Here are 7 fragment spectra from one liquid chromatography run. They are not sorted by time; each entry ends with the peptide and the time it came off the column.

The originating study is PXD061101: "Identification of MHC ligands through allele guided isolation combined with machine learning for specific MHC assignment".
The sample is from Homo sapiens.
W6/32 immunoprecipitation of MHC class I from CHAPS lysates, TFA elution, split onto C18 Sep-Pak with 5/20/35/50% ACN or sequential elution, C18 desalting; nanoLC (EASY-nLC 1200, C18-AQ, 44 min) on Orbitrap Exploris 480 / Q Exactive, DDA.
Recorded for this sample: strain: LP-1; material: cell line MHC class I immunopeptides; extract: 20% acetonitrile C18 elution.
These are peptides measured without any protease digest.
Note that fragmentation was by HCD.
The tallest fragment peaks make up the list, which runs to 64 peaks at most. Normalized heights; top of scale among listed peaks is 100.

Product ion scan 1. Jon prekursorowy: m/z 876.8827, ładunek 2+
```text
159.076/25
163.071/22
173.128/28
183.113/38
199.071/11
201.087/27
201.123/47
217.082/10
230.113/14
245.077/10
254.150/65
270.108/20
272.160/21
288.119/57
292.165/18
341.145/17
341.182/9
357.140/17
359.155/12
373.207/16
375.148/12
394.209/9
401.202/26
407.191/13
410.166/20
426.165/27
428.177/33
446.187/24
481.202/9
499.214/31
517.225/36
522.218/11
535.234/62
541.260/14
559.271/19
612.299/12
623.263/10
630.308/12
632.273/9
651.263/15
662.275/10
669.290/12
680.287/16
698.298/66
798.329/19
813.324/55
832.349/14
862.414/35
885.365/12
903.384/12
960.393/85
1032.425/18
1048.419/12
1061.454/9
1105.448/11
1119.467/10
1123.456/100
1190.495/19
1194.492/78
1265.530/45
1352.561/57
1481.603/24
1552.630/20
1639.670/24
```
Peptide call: ISAESAAYFDYKDESG
Match confidence: 99%
Other candidates: none in contention
Annotated peaks:
```text
159.076/25 (internal SA)
163.071/22 (y2)
173.128/28 (a2)
183.113/38 (b2-H2O)
199.071/11 (internal ES-H2O)
201.087/27 (internal AE)
201.123/47 (b2)
217.082/10 (internal ES)
230.113/14 (internal SAA)
245.077/10 (internal DE)
254.150/65 (b3-H2O)
270.108/20 (internal SAE-H2O)
272.160/21 (b3)
288.119/57 (internal SAE)
292.165/18 (internal YK)
341.145/17 (n/a)
341.182/9 (n/a)
357.140/17 (n/a)
359.155/12 (internal AESA)
373.207/16 (a4)
375.148/12 (internal SAES)
394.209/9 (n/a)
401.202/26 (b4)
407.191/13 (internal DYK)
410.166/20 (n/a)
426.165/27 (internal YFD)
428.177/33 (n/a)
446.187/24 (n/a)
481.202/9 (n/a)
499.214/31 (n/a)
517.225/36 (y5-H2O)
522.218/11 (internal DYKD)
535.234/62 (y5)
541.260/14 (b6-H2O)
559.271/19 (b6)
612.299/12 (b7-H2O)
623.263/10 (n/a)
630.308/12 (b7)
632.273/9 (n/a)
651.263/15 (n/a)
662.275/10 (n/a)
669.290/12 (n/a)
680.287/16 (y6-H2O)
698.298/66 (y6)
798.329/19 (n/a)
813.324/55 (y7)
832.349/14 (n/a)
862.414/35 (n/a)
885.365/12 (n/a)
903.384/12 (n/a)
960.393/85 (y8)
1032.425/18 (n/a)
1048.419/12 (n/a)
1061.454/9 (n/a)
1105.448/11 (y9-H2O)
1119.467/10 (n/a)
1123.456/100 (y9)
1190.495/19 (n/a)
1194.492/78 (y10)
1265.530/45 (y11)
1352.561/57 (y12)
1481.603/24 (y13)
1552.630/20 (y14)
1639.670/24 (y15)
```
Elution time: 51.4 minutes

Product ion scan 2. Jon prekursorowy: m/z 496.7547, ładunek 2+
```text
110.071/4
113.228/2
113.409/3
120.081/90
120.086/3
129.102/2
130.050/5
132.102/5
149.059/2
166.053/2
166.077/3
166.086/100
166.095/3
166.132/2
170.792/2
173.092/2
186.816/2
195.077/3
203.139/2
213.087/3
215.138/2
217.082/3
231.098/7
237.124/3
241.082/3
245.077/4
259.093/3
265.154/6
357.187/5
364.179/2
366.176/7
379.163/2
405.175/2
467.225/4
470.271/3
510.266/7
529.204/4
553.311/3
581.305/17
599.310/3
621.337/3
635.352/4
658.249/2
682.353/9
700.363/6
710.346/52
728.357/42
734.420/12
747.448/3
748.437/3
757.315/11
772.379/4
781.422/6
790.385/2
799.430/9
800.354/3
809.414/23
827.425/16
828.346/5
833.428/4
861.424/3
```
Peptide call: EEIRAEVF
Match confidence: 98%
Other candidates: none in contention
Annotated peaks:
```text
110.071/4 (n/a)
113.228/2 (n/a)
113.409/3 (n/a)
120.081/90 (Imm-F)
120.086/3 (n/a)
129.102/2 (n/a)
130.050/5 (n/a)
132.102/5 (n/a)
149.059/2 (n/a)
166.053/2 (n/a)
166.077/3 (n/a)
166.086/100 (y1)
166.095/3 (n/a)
166.132/2 (n/a)
170.792/2 (n/a)
173.092/2 (n/a)
186.816/2 (n/a)
195.077/3 (n/a)
203.139/2 (n/a)
213.087/3 (n/a)
215.138/2 (n/a)
217.082/3 (n/a)
231.098/7 (a2)
237.124/3 (n/a)
241.082/3 (b2-H2O)
245.077/4 (n/a)
259.093/3 (b2)
265.154/6 (y2)
357.187/5 (internal RAE)
364.179/2 (n/a)
366.176/7 (n/a)
379.163/2 (n/a)
405.175/2 (n/a)
467.225/4 (n/a)
470.271/3 (internal EIRA)
510.266/7 (b4-H2O)
529.204/4 (n/a)
553.311/3 (n/a)
581.305/17 (b5-H2O)
599.310/3 (b5)
621.337/3 (y5)
635.352/4 (n/a)
658.249/2 (n/a)
682.353/9 (n/a)
700.363/6 (a6)
710.346/52 (b6-H2O)
728.357/42 (b6)
734.420/12 (y6)
747.448/3 (n/a)
748.437/3 (n/a)
757.315/11 (n/a)
772.379/4 (n/a)
781.422/6 (n/a)
790.385/2 (n/a)
799.430/9 (a7)
800.354/3 (n/a)
809.414/23 (b7-H2O)
827.425/16 (b7)
828.346/5 (n/a)
833.428/4 (n/a)
861.424/3 (n/a)
```
Elution time: 46.4 minutes

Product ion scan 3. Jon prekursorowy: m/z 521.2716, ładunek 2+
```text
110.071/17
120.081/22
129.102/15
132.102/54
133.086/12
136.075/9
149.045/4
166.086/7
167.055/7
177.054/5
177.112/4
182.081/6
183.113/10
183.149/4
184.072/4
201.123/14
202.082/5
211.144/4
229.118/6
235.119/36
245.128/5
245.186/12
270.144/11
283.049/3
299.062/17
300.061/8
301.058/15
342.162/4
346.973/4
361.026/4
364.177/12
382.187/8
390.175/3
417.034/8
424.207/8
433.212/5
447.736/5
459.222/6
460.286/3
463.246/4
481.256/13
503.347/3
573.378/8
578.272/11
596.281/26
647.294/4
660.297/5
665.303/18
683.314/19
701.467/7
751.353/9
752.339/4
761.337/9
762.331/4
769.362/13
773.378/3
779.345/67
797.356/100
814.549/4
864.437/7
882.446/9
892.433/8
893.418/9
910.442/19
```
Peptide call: HPFVDSNLL
Match confidence: 99%
Other candidates: none in contention
Annotated peaks:
```text
110.071/17 (Imm-H)
120.081/22 (Imm-F)
129.102/15 (n/a)
132.102/54 (y1)
133.086/12 (n/a)
136.075/9 (n/a)
149.045/4 (n/a)
166.086/7 (n/a)
167.055/7 (n/a)
177.054/5 (n/a)
177.112/4 (n/a)
182.081/6 (n/a)
183.113/10 (n/a)
183.149/4 (n/a)
184.072/4 (internal SN-H2O)
201.123/14 (n/a)
202.082/5 (internal SN)
211.144/4 (n/a)
229.118/6 (n/a)
235.119/36 (b2)
245.128/5 (internal PF)
245.186/12 (y2)
270.144/11 (n/a)
283.049/3 (n/a)
299.062/17 (n/a)
300.061/8 (n/a)
301.058/15 (n/a)
342.162/4 (b6^2)
346.973/4 (n/a)
361.026/4 (n/a)
364.177/12 (b3-H2O)
382.187/8 (b3)
390.175/3 (b7-H2O^2)
417.034/8 (n/a)
424.207/8 (n/a)
433.212/5 (n/a)
447.736/5 (n/a)
459.222/6 (internal PFVD)
460.286/3 (n/a)
463.246/4 (b4-H2O)
481.256/13 (b4)
503.347/3 (n/a)
573.378/8 (n/a)
578.272/11 (b5-H2O)
596.281/26 (b5)
647.294/4 (n/a)
660.297/5 (internal PFVDSN)
665.303/18 (b6-H2O)
683.314/19 (b6)
701.467/7 (n/a)
751.353/9 (n/a)
752.339/4 (n/a)
761.337/9 (n/a)
762.331/4 (n/a)
769.362/13 (a7)
773.378/3 (n/a)
779.345/67 (b7-H2O)
797.356/100 (b7)
814.549/4 (n/a)
864.437/7 (n/a)
882.446/9 (a8)
892.433/8 (b8-H2O)
893.418/9 (b8-NH3)
910.442/19 (b8)
```
Elution time: 61.6 minutes

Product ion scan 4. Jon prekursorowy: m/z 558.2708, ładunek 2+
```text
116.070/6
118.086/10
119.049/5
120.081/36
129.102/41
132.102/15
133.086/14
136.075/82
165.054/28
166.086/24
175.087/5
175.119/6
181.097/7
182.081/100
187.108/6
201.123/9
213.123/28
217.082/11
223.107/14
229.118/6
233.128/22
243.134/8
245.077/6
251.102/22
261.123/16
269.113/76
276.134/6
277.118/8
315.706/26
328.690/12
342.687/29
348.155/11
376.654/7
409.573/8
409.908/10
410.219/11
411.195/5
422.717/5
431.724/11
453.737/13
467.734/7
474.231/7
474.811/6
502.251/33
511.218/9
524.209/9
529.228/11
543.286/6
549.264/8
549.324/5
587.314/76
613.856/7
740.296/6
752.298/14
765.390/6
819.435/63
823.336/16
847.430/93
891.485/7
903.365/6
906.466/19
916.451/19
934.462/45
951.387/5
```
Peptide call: SERTLPYSY
Match confidence: 99%
Other candidates: none in contention
Annotated peaks:
```text
116.070/6 (n/a)
118.086/10 (n/a)
119.049/5 (n/a)
120.081/36 (n/a)
129.102/41 (n/a)
132.102/15 (n/a)
133.086/14 (n/a)
136.075/82 (Imm-Y)
165.054/28 (n/a)
166.086/24 (n/a)
175.087/5 (n/a)
175.119/6 (n/a)
181.097/7 (n/a)
182.081/100 (y1)
187.108/6 (n/a)
201.123/9 (n/a)
213.123/28 (n/a)
217.082/11 (b2)
223.107/14 (n/a)
229.118/6 (n/a)
233.128/22 (internal PY-CO)
243.134/8 (n/a)
245.077/6 (n/a)
251.102/22 (y2-H2O)
261.123/16 (internal PY)
269.113/76 (y2)
276.134/6 (n/a)
277.118/8 (n/a)
315.706/26 (n/a)
328.690/12 (n/a)
342.687/29 (b6^2)
348.155/11 (internal PYS)
376.654/7 (n/a)
409.573/8 (n/a)
409.908/10 (n/a)
410.219/11 (n/a)
411.195/5 (n/a)
422.717/5 (n/a)
431.724/11 (n/a)
453.737/13 (n/a)
467.734/7 (b8^2)
474.231/7 (b4)
474.811/6 (n/a)
502.251/33 (n/a)
511.218/9 (y4-H2O)
524.209/9 (n/a)
529.228/11 (y4)
543.286/6 (n/a)
549.264/8 (p-H2O^2)
549.324/5 (n/a)
587.314/76 (b5)
613.856/7 (n/a)
740.296/6 (n/a)
752.298/14 (n/a)
765.390/6 (n/a)
819.435/63 (a7)
823.336/16 (n/a)
847.430/93 (b7)
891.485/7 (n/a)
903.365/6 (n/a)
906.466/19 (a8)
916.451/19 (b8-H2O)
934.462/45 (b8)
951.387/5 (n/a)
```
Elution time: 38.2 minutes

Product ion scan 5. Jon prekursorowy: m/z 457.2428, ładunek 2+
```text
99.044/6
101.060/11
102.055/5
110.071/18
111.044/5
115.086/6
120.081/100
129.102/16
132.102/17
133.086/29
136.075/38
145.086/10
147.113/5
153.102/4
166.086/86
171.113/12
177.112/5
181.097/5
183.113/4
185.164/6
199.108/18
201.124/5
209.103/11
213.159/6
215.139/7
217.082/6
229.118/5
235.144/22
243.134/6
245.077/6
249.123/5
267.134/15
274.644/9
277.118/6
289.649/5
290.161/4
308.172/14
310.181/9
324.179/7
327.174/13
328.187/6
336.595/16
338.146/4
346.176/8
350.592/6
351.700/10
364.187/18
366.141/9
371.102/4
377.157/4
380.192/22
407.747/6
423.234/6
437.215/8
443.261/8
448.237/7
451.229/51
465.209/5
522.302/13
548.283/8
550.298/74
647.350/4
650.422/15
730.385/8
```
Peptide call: LEHAVPTF
Match confidence: 99%
Other candidates: none in contention
Annotated peaks:
```text
99.044/6 (n/a)
101.060/11 (n/a)
102.055/5 (Imm-E)
110.071/18 (Imm-H)
111.044/5 (n/a)
115.086/6 (n/a)
120.081/100 (Imm-F)
129.102/16 (n/a)
132.102/17 (n/a)
133.086/29 (n/a)
136.075/38 (n/a)
145.086/10 (n/a)
147.113/5 (n/a)
153.102/4 (n/a)
166.086/86 (y1)
171.113/12 (internal AV)
177.112/5 (n/a)
181.097/5 (internal PT-H2O)
183.113/4 (n/a)
185.164/6 (n/a)
199.108/18 (internal PT)
201.124/5 (n/a)
209.103/11 (internal HA)
213.159/6 (n/a)
215.139/7 (a2)
217.082/6 (n/a)
229.118/5 (n/a)
235.144/22 (n/a)
243.134/6 (b2)
245.077/6 (n/a)
249.123/5 (y2-H2O)
267.134/15 (y2)
274.644/9 (n/a)
277.118/6 (n/a)
289.649/5 (n/a)
290.161/4 (n/a)
308.172/14 (internal HAV)
310.181/9 (n/a)
324.179/7 (b6^2)
327.174/13 (y6-H2O^2)
328.187/6 (n/a)
336.595/16 (n/a)
338.146/4 (internal EHA)
346.176/8 (y3-H2O)
350.592/6 (n/a)
351.700/10 (n/a)
364.187/18 (y3)
366.141/9 (n/a)
371.102/4 (n/a)
377.157/4 (n/a)
380.192/22 (b3)
407.747/6 (n/a)
423.234/6 (a4)
437.215/8 (internal EHAV)
443.261/8 (n/a)
448.237/7 (p-H2O^2)
451.229/51 (b4)
465.209/5 (n/a)
522.302/13 (a5)
548.283/8 (n/a)
550.298/74 (b5)
647.350/4 (b6)
650.422/15 (n/a)
730.385/8 (b7-H2O)
```
Elution time: 45.0 minutes

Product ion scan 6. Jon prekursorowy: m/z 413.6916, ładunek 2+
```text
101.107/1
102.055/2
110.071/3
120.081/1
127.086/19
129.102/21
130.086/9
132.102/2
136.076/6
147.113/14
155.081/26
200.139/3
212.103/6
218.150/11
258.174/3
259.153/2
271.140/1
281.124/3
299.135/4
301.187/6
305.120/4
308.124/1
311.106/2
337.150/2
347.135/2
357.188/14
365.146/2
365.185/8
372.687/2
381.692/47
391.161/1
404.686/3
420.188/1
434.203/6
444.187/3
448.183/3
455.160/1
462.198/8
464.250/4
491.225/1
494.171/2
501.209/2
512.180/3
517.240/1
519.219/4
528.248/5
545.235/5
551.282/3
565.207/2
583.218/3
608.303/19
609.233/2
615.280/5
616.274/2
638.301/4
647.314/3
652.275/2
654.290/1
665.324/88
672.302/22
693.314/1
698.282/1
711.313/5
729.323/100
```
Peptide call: PGGSYM[Oxidation]AK
Match confidence: 99%
Other candidates: none in contention
Annotated peaks:
```text
101.107/1 (Imm-K)
102.055/2 (n/a)
110.071/3 (n/a)
120.081/1 (n/a)
127.086/19 (a2)
129.102/21 (y1-H2O)
130.086/9 (y1-NH3)
132.102/2 (n/a)
136.076/6 (Imm-Y)
147.113/14 (y1)
155.081/26 (b2)
200.139/3 (y2-H2O)
212.103/6 (b3)
218.150/11 (y2)
258.174/3 (n/a)
259.153/2 (n/a)
271.140/1 (a4)
281.124/3 (b4-H2O)
299.135/4 (b4)
301.187/6 (y3-CH4SO)
305.120/4 (n/a)
308.124/1 (internal GSY)
311.106/2 (internal YM[Oxidation])
337.150/2 (n/a)
347.135/2 (n/a)
357.188/14 (n/a)
365.146/2 (internal GGSY)
365.185/8 (y3)
372.687/2 (n/a)
381.692/47 (p-CH4SO^2)
391.161/1 (n/a)
404.686/3 (p-H2O^2)
420.188/1 (n/a)
434.203/6 (a5)
444.187/3 (b5-H2O)
448.183/3 (n/a)
455.160/1 (internal GSYM[Oxidation])
462.198/8 (b5)
464.250/4 (y4-CH4SO)
491.225/1 (n/a)
494.171/2 (n/a)
501.209/2 (n/a)
512.180/3 (n/a)
517.240/1 (n/a)
519.219/4 (n/a)
528.248/5 (y4)
545.235/5 (b6-CH4SO)
551.282/3 (y5-CH4SO)
565.207/2 (n/a)
583.218/3 (n/a)
608.303/19 (y6-CH4SO)
609.233/2 (b6)
615.280/5 (y5)
616.274/2 (b7-CH4SO)
638.301/4 (n/a)
647.314/3 (n/a)
652.275/2 (n/a)
654.290/1 (y6-H2O)
665.324/88 (y7-CH4SO)
672.302/22 (y6)
693.314/1 (n/a)
698.282/1 (n/a)
711.313/5 (y7-H2O)
729.323/100 (y7)
```
Elution time: 10.9 minutes

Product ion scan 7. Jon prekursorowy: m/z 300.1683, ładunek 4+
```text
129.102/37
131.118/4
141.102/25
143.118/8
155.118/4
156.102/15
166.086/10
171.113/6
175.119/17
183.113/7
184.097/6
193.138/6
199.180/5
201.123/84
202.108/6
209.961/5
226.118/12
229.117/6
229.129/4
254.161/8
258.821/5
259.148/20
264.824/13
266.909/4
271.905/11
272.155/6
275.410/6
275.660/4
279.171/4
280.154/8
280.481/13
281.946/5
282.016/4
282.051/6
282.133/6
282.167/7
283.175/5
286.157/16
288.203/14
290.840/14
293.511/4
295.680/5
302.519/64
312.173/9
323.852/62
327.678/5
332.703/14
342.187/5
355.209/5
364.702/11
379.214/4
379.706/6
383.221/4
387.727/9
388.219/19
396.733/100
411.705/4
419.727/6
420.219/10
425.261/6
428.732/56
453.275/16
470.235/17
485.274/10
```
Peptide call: DIIQRM[Oxidation]HLR
Match confidence: 99%
Other candidates: none in contention
Annotated peaks:
```text
129.102/37 (n/a)
131.118/4 (n/a)
141.102/25 (n/a)
143.118/8 (n/a)
155.118/4 (n/a)
156.102/15 (n/a)
166.086/10 (n/a)
171.113/6 (n/a)
175.119/17 (y1)
183.113/7 (n/a)
184.097/6 (n/a)
193.138/6 (n/a)
199.180/5 (n/a)
201.123/84 (a2)
202.108/6 (n/a)
209.961/5 (n/a)
226.118/12 (n/a)
229.117/6 (b2)
229.129/4 (n/a)
254.161/8 (n/a)
258.821/5 (n/a)
259.148/20 (n/a)
264.824/13 (n/a)
266.909/4 (n/a)
271.905/11 (n/a)
272.155/6 (n/a)
275.410/6 (n/a)
275.660/4 (n/a)
279.171/4 (n/a)
280.154/8 (n/a)
280.481/13 (n/a)
281.946/5 (n/a)
282.016/4 (n/a)
282.051/6 (n/a)
282.133/6 (n/a)
282.167/7 (n/a)
283.175/5 (n/a)
286.157/16 (y6^3)
288.203/14 (y2)
290.840/14 (n/a)
293.511/4 (n/a)
295.680/5 (n/a)
302.519/64 (n/a)
312.173/9 (n/a)
323.852/62 (y7^3)
327.678/5 (n/a)
332.703/14 (y5-CH4SO^2)
342.187/5 (n/a)
355.209/5 (n/a)
364.702/11 (y5^2)
379.214/4 (n/a)
379.706/6 (n/a)
383.221/4 (n/a)
387.727/9 (n/a)
388.219/19 (n/a)
396.733/100 (y6-CH4SO^2)
411.705/4 (n/a)
419.727/6 (n/a)
420.219/10 (y6-NH3^2)
425.261/6 (y3)
428.732/56 (y6^2)
453.275/16 (y7-CH4SO^2)
470.235/17 (n/a)
485.274/10 (y7^2)
```
Elution time: 16.6 minutes